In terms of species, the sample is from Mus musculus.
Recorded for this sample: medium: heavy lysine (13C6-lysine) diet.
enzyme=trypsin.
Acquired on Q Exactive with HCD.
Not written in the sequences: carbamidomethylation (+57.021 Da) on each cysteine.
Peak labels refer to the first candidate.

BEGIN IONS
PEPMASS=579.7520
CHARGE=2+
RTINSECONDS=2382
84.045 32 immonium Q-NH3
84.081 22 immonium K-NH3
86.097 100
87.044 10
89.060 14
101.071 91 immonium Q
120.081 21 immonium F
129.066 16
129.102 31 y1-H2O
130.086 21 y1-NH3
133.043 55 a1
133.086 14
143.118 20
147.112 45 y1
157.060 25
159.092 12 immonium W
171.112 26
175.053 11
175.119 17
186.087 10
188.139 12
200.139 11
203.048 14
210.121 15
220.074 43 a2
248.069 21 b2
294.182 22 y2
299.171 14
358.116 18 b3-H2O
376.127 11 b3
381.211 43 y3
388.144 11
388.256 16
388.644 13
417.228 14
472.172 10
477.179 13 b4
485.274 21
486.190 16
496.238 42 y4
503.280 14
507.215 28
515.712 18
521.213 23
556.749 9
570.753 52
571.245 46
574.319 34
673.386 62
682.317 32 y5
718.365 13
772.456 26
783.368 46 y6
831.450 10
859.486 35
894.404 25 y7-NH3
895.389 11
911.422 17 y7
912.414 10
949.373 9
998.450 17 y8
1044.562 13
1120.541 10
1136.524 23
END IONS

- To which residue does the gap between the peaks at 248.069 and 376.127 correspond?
  Gap of 128.058 observed, consistent with residue mass 128.059 for glutamine (Q).

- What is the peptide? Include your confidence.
  - CSQTWDSFK - high
Another precursor seems to contribute: LGQSVVADQLK (2+, m/z 579.33): b2 (171.112); b3 (299.171); y3 (388.256); b5 (485.274); y4 (503.280); y5 (574.319); y6 (673.386); y7 (772.456); y8 (859.486); y10 (1044.562)